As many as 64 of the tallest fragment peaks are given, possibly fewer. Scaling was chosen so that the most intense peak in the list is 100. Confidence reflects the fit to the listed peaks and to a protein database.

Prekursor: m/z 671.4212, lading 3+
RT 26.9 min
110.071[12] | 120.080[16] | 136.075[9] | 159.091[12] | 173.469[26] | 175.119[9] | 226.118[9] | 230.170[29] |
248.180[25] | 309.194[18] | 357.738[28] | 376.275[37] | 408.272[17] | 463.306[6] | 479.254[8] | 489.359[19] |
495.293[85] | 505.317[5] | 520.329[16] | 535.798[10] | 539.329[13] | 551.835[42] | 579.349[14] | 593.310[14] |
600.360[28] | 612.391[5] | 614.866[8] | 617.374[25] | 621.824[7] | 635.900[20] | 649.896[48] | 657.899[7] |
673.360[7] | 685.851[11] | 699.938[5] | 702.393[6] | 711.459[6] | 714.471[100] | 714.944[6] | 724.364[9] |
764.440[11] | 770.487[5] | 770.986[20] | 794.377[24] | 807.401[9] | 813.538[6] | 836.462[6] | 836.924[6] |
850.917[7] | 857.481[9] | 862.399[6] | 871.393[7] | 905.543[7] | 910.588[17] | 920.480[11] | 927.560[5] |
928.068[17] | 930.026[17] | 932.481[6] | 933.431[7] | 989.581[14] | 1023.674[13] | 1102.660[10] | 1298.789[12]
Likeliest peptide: [+229.1629]-WK[+229.1629]TDLPVPQLK[+229.1629] (secure)
PTMs: a TMT 6/10/11-plex tag on the N-terminus, a TMT 6/10/11-plex tag on K2 and a TMT 6/10/11-plex tag on K11 | Cleavages seen: 6 of 10 | Protein match: Probable quinone oxidoreductase (CTHT_0037650, G0S805) | Protein positions: 24-34 | Taxon: Chaetomium thermophilum | Precursor neutral mass: 2011.242 Da
Peaks accounted for: {"immonium W": 159.09, "int(PQ)": 226.12, "tag ion": 230.17, "y4++": 357.74, "y1": 376.28, "y2": 489.36, "b4++": 495.29, "b5++": 551.84, "b6++": 600.36, "b7++": 649.90, "y4": 714.47, "y5": 813.54, "y6": 910.59, "b4": 989.58, "y7": 1023.67, "b5": 1102.66, "b7": 1298.79}

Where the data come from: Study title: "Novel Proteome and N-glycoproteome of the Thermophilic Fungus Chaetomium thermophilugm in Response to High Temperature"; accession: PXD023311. The sample material stems from Thermochaetoides thermophila. Conditions of this sample: strain: CGMCC 3.17990; material: mycelium; medium: CCM medium; time: 3 days growth; temperature: 30, 50 and 55 °C mixed in one TMT set; fraction: 8. Digest: trypsin. Measured on Q Exactive Plus (HCD).